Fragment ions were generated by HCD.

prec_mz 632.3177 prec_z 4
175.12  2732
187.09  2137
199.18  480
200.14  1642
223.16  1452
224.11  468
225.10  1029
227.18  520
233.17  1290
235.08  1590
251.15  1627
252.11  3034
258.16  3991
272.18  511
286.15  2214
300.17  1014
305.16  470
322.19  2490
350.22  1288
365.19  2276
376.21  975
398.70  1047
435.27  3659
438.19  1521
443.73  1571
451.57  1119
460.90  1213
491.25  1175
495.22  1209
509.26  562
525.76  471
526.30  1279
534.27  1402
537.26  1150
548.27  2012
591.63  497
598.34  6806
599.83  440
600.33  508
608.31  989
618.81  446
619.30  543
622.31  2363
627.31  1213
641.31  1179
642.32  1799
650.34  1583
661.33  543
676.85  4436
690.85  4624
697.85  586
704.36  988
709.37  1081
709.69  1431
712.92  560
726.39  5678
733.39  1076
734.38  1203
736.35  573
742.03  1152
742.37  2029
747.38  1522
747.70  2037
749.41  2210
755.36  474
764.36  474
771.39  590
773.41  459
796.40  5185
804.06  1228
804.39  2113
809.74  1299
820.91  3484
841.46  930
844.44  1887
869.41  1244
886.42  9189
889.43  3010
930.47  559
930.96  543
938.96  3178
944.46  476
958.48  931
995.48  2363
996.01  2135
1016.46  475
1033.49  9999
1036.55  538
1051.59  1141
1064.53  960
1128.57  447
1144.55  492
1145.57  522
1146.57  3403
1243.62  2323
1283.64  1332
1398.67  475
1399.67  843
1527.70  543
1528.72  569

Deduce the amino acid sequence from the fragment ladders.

The neutral mass calculated from the precursor m/z 632.3177 and charge 4+ is 2525.242 Da.

From a start of water plus a proton (19.018), the y ions read from the C-terminal end:
y1 175.12: +156.10 = R
y2 322.19: +147.07 = F
y3 435.27: +113.08 = L/I
y4 598.34: +163.07 = Y
y5 726.39: +128.05 = Q
y6 886.42: +160.03 = C(+57.02)
y7 1033.49: +147.07 = F
y8 1146.57: +113.08 = L/I
y9 1283.64: +137.07 = H
y10 1398.67: +115.03 = D
y11 1527.70: +129.03 = E
Subtracting the last y ion from MH+: 998.55 = unidentified residues

The b ladder begins at 1.007 (a proton) and is read from the N-terminus:
b2 286.15: +285.14 = possibly E + R, or V + W
b4 537.26: +251.11 = possibly H + N
b5 650.34: +113.08 = L/I
b6 749.41: +99.07 = V
b 1243.62: +494.21 = unidentified residues

Given the precursor mass, the b ion at 749.41 and the y ion at 1527.70 break bonds that are 250.15 apart: possibly H + L/I

Together the steps give [gap 285.14][gap 251.11]LV[gap 250.15]EDHLFC[Carbamidomethyl]QYLFR, with each open stretch written as its mass. L = Leu or Ile.

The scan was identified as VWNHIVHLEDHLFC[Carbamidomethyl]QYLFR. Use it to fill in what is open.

The gap of 285.14 is VW, calculated 285.148.
The gap of 251.11 is NH, calculated 251.102.
The gap of 250.15 is HL, calculated 250.143.
Calculated mass 2525.243 Da; observed 2525.242 Da.

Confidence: 0.99
Annotated peaks: {"1033.49": "y7", "886.42": "y6", "598.34": "y4", "726.39": "y5", "690.85": "b11²⁺", "258.16": "a2", "435.27": "y3", "1146.57": "y8", "938.96": "y14²⁺", "252.11": "int(NH)", "889.43": "y13²⁺", "175.12": "y1", "322.19": "y2", "622.31": "b10²⁺", "1243.62": "b10", "365.19": "int(NHI)", "286.15": "b2", "749.41": "b6", "747.70": "y17³⁺", "642.32": "y9²⁺", "251.15": "int(HI)", "650.34": "b5", "443.73": "b7²⁺", "747.38": "b12²⁺", "438.19": "int(WNH)", "223.16": "int(HI-CO)", "709.69": "y16³⁺", "1283.64": "y9", "809.74": "y18³⁺", "350.22": "int(HIV)", "869.41": "y6-NH3", "460.90": "b11³⁺", "495.22": "int(HLED)", "537.26": "b4", "709.37": "y5-NH3", "1528.72": "y11 isotope", "1527.70": "y11", "1398.67": "y10", "1016.46": "y7-NH3", "755.36": "y11-H2O²⁺", "764.36": "y11²⁺", "305.16": "y2-NH3", "224.11": "int(NH-CO)"}